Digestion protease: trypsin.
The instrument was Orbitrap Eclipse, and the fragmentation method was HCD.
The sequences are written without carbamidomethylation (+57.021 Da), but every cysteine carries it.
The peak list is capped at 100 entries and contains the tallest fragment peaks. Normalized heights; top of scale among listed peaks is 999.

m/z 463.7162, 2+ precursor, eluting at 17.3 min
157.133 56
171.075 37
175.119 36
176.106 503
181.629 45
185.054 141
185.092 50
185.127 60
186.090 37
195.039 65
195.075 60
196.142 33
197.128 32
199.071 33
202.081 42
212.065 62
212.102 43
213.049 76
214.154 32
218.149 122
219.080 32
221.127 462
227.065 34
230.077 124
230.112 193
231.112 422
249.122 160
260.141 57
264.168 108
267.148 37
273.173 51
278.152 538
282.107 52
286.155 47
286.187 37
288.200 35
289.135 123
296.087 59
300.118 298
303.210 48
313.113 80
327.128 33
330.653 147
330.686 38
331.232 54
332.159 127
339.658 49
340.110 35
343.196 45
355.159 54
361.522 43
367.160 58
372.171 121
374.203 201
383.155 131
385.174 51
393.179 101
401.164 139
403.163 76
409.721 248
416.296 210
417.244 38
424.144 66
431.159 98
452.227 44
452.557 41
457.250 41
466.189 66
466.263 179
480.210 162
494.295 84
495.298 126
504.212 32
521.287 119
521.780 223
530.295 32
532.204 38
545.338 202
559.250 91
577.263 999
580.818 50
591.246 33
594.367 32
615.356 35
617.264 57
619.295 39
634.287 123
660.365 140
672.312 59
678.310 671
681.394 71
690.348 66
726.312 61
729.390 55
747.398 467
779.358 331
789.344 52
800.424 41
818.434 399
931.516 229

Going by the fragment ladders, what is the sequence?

The precursor ion at m/z 463.7162 carries charge 2+, so its neutral mass is 925.418 Da.

From a start of water plus a proton (19.018), the y ions read from the C-terminal end:
y2 278.152: +259.134 = a gap that could be K + M
y3 393.179: +115.027 = D
y4 480.210: +87.031 = S
y5 577.263: +97.053 = P
y6 678.310: +101.047 = T
y7 779.358: +101.048 = T
Subtracting the last y ion from MH+: 147.07 = F

Putting the steps together: FTTPSD<259.134>. This is not a full sequence.

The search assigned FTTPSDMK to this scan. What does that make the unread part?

259.134 Da is MK, whose residues add up to 259.135.
Its calculated mass is 925.422 Da, and the precursor gives 925.418.

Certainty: 99%
Annotated peaks: 221.127 = a(2); 231.112 = b(2)-H2O; 249.122 = b(2); 260.141 = y(2)-H2O; 278.152 = y(2); 282.107 = int(PSD-H2O); 289.135 = y(5)(2+); 300.118 = int(PSD); 330.653 = y(6)-H2O(2+); 332.159 = b(3)-H2O; 339.658 = y(6)(2+); 393.179 = y(3); 401.164 = int(TPSD); 431.159 = int(PSDM); 480.210 = y(4); 559.250 = y(5)-H2O; 577.263 = y(5); 678.310 = y(6); 779.358 = y(7)